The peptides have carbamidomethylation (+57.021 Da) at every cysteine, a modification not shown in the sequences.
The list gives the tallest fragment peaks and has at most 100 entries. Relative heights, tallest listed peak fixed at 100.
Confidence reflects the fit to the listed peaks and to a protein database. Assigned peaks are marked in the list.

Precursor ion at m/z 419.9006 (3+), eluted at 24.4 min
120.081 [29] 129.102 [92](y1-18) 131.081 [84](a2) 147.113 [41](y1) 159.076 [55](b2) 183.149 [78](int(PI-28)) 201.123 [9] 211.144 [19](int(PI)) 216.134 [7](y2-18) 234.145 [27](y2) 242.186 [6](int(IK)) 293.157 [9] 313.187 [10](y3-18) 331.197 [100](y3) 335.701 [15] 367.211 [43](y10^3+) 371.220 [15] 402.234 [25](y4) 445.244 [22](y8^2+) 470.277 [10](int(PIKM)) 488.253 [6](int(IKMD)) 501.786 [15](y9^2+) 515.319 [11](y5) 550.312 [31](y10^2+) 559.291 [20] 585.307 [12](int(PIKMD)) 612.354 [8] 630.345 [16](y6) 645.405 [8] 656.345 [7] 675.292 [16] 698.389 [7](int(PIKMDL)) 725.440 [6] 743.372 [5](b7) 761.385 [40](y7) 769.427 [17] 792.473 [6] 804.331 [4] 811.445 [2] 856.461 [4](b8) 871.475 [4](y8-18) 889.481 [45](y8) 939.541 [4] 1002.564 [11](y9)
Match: ASPIKMDLAPSK (99%)
Modifications: none
Molecular formula: C55H96N14O17S
Calculated monoisotopic mass: 1256.6799 Da
Cleavages seen: 10 of 11
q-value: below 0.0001
Protein: Microtubule-associated protein 4 (MAP4, P27816)
Taxon: Homo sapiens
Observed mass: 1256.680 Da
Residues the ladder does not order: A1-S2

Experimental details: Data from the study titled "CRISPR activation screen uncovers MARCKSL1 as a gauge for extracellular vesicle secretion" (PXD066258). The biological material was derived from Homo sapiens. TurboID streptavidin pull-down gel bands; reduction, alkylation, in-gel trypsin digestion. Digestion: trypsin. MS2 fragmentation method: HCD.